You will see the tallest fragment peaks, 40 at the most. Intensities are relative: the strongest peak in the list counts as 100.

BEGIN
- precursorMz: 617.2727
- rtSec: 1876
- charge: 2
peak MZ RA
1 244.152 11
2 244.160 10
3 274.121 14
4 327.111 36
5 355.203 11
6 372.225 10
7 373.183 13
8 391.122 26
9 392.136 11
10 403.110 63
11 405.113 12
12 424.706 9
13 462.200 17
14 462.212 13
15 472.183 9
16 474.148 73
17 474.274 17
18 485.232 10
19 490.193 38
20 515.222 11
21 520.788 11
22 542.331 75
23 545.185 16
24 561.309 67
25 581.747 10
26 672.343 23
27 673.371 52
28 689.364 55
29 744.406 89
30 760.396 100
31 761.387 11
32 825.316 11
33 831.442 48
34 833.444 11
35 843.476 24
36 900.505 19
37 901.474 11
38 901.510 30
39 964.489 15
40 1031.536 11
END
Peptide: C(pyrocam)GAMAAQSPVMK
Match confidence: very low, 35%
Neutral mass: 1232.531 Da
Ions assigned:
760.396 → y7
474.148 → b5
561.309 → y5
403.110 → b4
689.364 → y6
831.442 → y8
672.343 → y6-NH3
474.274 → y4
545.185 → b6
274.121 → internal AMA

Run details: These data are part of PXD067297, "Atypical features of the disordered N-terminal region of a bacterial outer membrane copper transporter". Organism of origin: Caulobacter vibrioides NA1000. Sample details: strain: NA1000; medium: PYE. The proteins were cleaved with trypsin. The instrument in this experiment was timsTOF Pro.